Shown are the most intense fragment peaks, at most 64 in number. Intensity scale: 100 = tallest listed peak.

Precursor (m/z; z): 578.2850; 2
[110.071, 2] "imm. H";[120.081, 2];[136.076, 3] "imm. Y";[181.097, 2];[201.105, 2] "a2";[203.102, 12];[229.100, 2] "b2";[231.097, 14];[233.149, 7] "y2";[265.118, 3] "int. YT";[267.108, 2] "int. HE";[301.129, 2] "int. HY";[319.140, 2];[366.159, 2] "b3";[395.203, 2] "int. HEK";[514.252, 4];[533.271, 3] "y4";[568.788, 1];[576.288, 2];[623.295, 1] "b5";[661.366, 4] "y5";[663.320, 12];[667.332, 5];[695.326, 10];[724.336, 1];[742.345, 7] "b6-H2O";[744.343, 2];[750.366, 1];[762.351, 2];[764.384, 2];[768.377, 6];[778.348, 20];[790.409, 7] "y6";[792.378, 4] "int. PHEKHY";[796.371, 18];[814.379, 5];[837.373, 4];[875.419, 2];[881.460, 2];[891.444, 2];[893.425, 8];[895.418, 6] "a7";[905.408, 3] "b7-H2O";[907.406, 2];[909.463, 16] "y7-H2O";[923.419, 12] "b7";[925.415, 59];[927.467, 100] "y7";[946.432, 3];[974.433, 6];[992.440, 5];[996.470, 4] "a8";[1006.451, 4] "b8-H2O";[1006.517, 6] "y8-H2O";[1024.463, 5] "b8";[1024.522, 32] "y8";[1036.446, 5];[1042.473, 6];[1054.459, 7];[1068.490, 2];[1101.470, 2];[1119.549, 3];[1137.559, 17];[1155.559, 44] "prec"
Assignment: MPHEKHYTL (high, 99%)
Mods: none | Calculated mass: 1154.5543 Da | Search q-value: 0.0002 | Observed mass: 1154.555 Da | Order taken from the database: H6-Y7
Probable co-eluting peptide: TEFDSTRHY (2+, m/z 578.26): 231.097 b2, 319.140 y2, 576.288 y4, 663.320 y5, 778.348 y6, 837.373 b7, 925.415 y7, 974.433 b8, 1054.459 y8

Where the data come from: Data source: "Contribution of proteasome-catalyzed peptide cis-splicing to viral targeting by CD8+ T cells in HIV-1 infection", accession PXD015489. The specimen is from Homo sapiens. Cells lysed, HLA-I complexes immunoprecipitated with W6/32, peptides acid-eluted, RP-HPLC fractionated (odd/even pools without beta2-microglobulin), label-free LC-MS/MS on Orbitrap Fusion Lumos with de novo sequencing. Sample details: strain: C8166; material: T cell line cells; treatment: uninfected; extract: HLA class I-bound peptides (W6/32 immunoprecipitation). Note that the peptides were measured with no protease digestion. The mass spectrometer used for acquisition was Orbitrap Fusion Lumos.